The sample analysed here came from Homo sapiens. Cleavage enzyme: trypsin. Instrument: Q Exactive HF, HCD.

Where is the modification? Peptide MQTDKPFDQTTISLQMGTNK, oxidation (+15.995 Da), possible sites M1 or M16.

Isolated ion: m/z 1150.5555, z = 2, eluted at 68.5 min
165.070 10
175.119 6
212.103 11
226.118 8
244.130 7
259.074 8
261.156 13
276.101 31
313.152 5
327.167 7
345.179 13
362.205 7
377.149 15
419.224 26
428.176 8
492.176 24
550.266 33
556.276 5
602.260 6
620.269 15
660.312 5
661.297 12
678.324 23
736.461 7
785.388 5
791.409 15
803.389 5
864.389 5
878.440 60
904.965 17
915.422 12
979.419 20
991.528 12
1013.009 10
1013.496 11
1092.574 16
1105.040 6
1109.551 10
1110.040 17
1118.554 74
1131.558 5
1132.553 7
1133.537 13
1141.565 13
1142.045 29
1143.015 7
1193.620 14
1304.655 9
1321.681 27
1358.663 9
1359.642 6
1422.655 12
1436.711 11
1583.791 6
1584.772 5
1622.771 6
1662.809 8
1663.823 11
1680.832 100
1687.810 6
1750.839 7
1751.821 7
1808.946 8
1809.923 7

Ion(s) y5 at 550.266, y8 at 878.440 and y15 at 1680.832: match for M1, no match for M16. M1 is the site: M(ox)QTDKPFDQTTISLQMGTNK.

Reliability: 0.99
Fragment assignments: 212.10 is b2-CH4SO, 244.13 is y2-NH3, 259.07 is b2-NH3, 261.16 is y2, 276.10 is b2, 313.15 is b3-CH4SO, 345.18 is y3-NH3, 362.21 is y3, 377.15 is b3, 419.22 is y4, 428.18 is b4-CH4SO, 492.18 is b4, 550.27 is y5, 556.28 is b5-CH4SO, 602.26 is b5-H2O, 620.27 is b5, 660.31 is y6-H2O, 661.30 is y6-NH3, 678.32 is y6, 791.41 is y7, 864.39 is b7, 878.44 is y8, 904.97 is y16++, 915.42 is b8-CH4SO, 979.42 is b8, 991.53 is y9, 1013.01 is y18++, 1092.57 is y10, 1118.55 is prec-CH4SO++, 1142.05 is prec-NH3++, 1193.62 is y11, 1304.66 is y12-NH3, 1321.68 is y12, 1358.66 is b12-CH4SO, 1422.66 is b12, 1436.71 is y13, 1583.79 is y14, 1622.77 is b14, 1662.81 is y15-H2O, 1663.82 is y15-H2O iso1, 1680.83 is y15, 1750.84 is b15